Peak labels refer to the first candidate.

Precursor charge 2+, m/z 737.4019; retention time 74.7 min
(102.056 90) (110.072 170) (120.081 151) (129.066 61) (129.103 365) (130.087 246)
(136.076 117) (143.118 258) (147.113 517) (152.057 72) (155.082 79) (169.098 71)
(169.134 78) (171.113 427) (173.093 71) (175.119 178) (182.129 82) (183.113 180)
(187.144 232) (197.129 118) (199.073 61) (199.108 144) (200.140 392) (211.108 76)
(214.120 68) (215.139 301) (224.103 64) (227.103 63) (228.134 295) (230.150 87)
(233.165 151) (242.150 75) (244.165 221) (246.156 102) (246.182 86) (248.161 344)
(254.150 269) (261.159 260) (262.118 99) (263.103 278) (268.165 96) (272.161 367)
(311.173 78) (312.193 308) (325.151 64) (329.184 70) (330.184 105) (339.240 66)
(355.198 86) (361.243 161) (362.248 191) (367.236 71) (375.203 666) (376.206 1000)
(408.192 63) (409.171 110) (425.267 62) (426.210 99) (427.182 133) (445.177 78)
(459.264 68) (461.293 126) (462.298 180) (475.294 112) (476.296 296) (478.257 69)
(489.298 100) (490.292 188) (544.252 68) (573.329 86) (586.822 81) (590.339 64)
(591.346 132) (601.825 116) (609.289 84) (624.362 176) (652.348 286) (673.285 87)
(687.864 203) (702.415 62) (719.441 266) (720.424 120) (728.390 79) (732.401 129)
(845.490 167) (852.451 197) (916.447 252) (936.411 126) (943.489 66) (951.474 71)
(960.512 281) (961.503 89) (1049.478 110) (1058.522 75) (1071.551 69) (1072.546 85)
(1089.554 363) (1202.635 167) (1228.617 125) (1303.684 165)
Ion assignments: 147.113: y1; 171.113: b2; 272.161: b3; 129.103: y1-H2O; 1089.554: y9; 652.348: y11(2+); 960.512: y8; 254.150: b3-H2O; 143.118: a2; 130.087: y1-NH3; 244.165: a3; 687.864: y12(2+); 1202.635: y10; 845.490: y7; 1303.684: y11; 732.401: y6; 1228.617: b11; 601.825: y10(2+); 102.056: imm(E); 246.182: y2; 1072.546: y9-H2O isotope; 728.390: p-H2O(2+); 367.236: b4-H2O; 1071.551: y9-H2O; 943.489: y8-NH3
Best candidate: VATLEDLSRENVK (very high)
Mods: none
Molecular formula: C62H108N18O23
Calculated monoisotopic mass: 1472.7835 Da
Matched intensity: 32%
Bonds covered: 9 of 12

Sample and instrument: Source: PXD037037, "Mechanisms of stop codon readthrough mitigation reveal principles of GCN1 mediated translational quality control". The study's record names Caenorhabditis elegans and Homo sapiens. Proteins were proteolysed with trypsin. Fragmentation: HCD; instrument: Q Exactive HF.